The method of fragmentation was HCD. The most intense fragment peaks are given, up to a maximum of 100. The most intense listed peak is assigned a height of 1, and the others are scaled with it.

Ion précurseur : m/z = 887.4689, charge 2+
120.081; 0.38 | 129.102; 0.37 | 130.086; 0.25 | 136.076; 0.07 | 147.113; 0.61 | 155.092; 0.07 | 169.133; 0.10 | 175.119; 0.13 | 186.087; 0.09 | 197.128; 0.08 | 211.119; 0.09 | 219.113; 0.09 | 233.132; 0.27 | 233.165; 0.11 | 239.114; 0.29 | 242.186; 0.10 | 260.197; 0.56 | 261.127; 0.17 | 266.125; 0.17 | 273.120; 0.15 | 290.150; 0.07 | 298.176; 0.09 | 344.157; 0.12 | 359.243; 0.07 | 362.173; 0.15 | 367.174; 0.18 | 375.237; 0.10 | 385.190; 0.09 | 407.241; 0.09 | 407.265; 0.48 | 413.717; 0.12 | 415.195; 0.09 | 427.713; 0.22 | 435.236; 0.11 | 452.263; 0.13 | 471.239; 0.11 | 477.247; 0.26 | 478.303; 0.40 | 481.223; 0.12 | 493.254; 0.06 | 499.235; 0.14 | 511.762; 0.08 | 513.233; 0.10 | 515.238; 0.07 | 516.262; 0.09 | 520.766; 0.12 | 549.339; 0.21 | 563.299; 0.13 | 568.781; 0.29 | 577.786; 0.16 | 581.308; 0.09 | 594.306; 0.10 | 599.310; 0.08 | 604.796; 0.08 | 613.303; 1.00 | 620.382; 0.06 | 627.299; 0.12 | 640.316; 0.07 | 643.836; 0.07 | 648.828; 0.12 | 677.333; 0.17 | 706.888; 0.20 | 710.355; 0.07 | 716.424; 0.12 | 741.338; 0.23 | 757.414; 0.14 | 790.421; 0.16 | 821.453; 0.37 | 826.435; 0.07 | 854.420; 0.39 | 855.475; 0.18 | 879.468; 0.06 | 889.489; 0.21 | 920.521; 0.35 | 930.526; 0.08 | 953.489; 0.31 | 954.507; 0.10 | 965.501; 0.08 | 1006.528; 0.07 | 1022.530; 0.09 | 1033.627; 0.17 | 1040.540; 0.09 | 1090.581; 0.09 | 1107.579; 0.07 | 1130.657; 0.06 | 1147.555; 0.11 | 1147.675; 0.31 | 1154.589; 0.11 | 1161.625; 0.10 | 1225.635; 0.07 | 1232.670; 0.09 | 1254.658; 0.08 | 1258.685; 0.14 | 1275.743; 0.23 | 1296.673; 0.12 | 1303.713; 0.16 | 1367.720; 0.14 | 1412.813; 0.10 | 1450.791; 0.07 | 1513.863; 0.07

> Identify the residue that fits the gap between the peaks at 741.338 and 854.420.
The step is 113.082; leucine or isoleucine (L/I) has residue mass 113.084 and matches it.

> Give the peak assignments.
147.11 is y1, 260.20 is y2, 407.27 is y3, 478.30 is y4, 549.34 is y5, 620.38 is y6, 821.45 is y8, 920.52 is y9, 706.89 is y13^2, 757.41 is y14^2, 261.13 is b2, 362.17 is b3, 499.24 is b4, 627.30 is b5, 741.34 is b6, 854.42 is b7, 953.49 is b8, 477.25 is b8^2, 520.77 is b9^2, 577.79 is b10^2, 613.30 is b11^2, 648.83 is b12^2, 129.10 is y1-18, 130.09 is y1-17, 242.19 is y2-18, 1258.69 is y12-17, 197.13 is b2-64, 298.18 is b3-64, 435.24 is b4-64, 481.22 is b4-18, 563.30 is b5-64, 677.33 is b6-64, 790.42 is b7-64, 889.49 is b8-64, 511.76 is b9-18^2, 568.78 is b10-18^2, 604.80 is b11-17^2, 640.32 is b12-17^2, 233.13 is a2, 471.24 is a4, 855.48 is prec-64^2, 186.09 is internal-NA, 211.12 is internal-TH-28, 219.11 is internal-AF, 239.11 is internal-TH, 266.13 is internal-HQ, 273.12 is internal-SNA, 290.15 is internal-AAF, 344.16 is internal-SNAA, 367.17 is internal-THQ, 493.25 is internal-HQNI, 120.08 is immonium F

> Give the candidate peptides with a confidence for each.
* M[Oxidation]ITHQNIVSNAAAFLK [confident]

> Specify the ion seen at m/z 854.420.
The peak at m/z 854.420 comes from b7, that is, the first 7 residues (MITHQNI), charge 1+.

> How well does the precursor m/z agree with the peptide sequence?
Error in ppm: -0.6 (calculated m/z 887.4694).

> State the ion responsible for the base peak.
At m/z 613.303 the ion is b11^2, which denotes the first 11 residues (MITHQNIVSNA), charge 2+.

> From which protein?
Long-chain-fatty-acid--CoA ligase 5 (ACSL5, Q9ULC5), residues 272 to 287.